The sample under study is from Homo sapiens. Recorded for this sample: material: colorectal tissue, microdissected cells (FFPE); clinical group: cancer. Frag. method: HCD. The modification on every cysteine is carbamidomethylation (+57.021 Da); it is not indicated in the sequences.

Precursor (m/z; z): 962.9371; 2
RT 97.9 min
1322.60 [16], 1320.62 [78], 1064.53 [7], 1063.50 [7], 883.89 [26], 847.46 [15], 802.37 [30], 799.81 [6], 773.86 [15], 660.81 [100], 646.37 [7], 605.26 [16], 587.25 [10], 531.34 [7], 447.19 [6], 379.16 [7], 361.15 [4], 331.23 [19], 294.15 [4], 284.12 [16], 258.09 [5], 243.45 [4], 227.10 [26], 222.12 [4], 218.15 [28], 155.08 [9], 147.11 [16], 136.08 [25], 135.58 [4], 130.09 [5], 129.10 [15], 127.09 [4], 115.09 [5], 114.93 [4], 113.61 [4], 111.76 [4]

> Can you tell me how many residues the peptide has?
18 residues.

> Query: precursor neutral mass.
1923.860 Da; that is (m/z − 1.00728) times 2.

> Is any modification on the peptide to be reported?
Modifications to report: none.

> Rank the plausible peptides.
ASYGPEPCTDNSDSLIAK, probability 0.99

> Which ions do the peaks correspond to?
127.09 GP-CO internal; 129.10 y(1)-H2O+; 130.09 y(1)-NH3+; 136.08 immonium Y; 147.11 y(1)+; 155.08 GP internal; 218.15 y(2)+; 227.10 PE internal; 258.09 PC internal; 284.12 GPE internal; 294.15 a(3)+; 331.23 y(3)+; 361.15 b(4)-H2O+; 379.16 b(4)+; 447.19 YGPE internal; 531.34 y(5)+; 587.25 b(6)-H2O+; 605.26 b(6)+; 646.37 y(6)+; 660.81 y(12)++; 773.86 y(14)++; 802.37 y(15)++; 847.46 y(8)+; 883.89 y(16)++; 1320.62 y(12)+

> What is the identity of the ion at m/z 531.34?
Peak at m/z 531.34, assigned y(5)+: the last 5 residues (SLIAK), charge 1+.

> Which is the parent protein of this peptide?
A-kinase anchor protein 8 (AKAP8, O43823), residues 78 to 95.

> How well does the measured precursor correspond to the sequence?
A theoretical m/z of 962.9333 puts the error at +4.0 ppm.

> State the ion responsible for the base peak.
That peak, m/z 660.81, is y(12)++: the last 12 residues (PCTDNSDSLIAK), charge 2+.